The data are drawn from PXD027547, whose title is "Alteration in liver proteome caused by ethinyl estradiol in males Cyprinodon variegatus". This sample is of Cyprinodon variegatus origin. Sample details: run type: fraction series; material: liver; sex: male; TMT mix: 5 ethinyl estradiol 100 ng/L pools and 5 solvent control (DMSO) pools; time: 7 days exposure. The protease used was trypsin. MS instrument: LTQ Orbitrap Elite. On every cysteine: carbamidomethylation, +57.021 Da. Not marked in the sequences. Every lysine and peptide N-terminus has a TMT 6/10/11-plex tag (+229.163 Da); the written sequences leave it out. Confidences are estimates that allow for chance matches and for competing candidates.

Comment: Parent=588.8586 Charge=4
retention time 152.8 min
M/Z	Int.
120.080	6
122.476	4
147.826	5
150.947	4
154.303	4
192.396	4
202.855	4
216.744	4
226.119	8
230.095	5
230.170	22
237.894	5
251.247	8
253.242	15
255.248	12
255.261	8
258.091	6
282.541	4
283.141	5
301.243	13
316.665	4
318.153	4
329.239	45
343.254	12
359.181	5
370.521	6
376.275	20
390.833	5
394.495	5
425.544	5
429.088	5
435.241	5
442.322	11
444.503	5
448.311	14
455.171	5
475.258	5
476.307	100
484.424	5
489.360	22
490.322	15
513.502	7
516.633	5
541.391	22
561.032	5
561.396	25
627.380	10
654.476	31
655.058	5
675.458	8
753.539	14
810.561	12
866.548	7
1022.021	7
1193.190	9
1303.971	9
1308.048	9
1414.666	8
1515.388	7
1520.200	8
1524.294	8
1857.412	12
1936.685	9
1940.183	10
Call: LVVLVGPQVSAPCQSVLK - very high
Chemical formula: C101[13C]8H188N24[15N]2O28S; Error: +1.6 ppm; Backbone bonds with an ion: 9 of 17; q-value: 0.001; Neutral mass: 2351.405 Da
Explained peaks: 376.275 y1; 489.360 y2; 675.458 y4; 343.254 b1; 442.322 b2; 541.391 b3; 654.476 b4; 753.539 b5; 810.561 b6; 283.141 internal GPQ; 230.170 cleaved tag